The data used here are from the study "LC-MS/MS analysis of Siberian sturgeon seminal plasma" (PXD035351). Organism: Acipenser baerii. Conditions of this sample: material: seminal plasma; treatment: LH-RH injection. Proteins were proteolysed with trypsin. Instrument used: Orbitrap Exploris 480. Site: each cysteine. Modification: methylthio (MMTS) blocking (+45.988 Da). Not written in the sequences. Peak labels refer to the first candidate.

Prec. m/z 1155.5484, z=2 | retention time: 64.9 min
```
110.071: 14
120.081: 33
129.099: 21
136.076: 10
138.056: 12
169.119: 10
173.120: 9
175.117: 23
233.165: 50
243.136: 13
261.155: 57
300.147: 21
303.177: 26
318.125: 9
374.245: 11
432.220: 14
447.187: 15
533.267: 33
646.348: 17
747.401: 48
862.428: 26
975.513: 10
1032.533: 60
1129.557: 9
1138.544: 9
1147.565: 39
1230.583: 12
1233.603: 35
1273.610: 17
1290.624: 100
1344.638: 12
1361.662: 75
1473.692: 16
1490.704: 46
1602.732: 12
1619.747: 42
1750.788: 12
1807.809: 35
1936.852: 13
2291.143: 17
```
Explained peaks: 175.12: y1 +R, 303.18: y2 +Q, 432.22: y3 +E, 533.27: y4 +T, 646.35: y5 +L, 747.40: y6 +T, 862.43: y7 +D, 975.51: y8 +L, 1032.53: y9 +G, 1233.60: y11 +SN, 1290.62: y12 +G, 1361.66: y13 +A, 1490.70: y14 +E, 1619.75: y15 +E, 1750.79: y16 +M, 1807.81: y17 +G, 1936.85: y18 +E, 374.25: b3 +FII, 1129.56: y10-NH3, 1273.61: y12-NH3, 1344.64: y13-NH3, 1473.69: y14-NH3, 1602.73: y15-NH3, 233.17: a2, 243.14: int IE, 120.08: Imm-F
Call: FIIEGMEEAGSNGLDTLTEQR (prob. 0.99)
Molecular formula: C97H156N26O37S
Calculated monoisotopic mass: 2309.0845 Da
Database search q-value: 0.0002
Residues the ladder does not order: F1-I3, S11-N12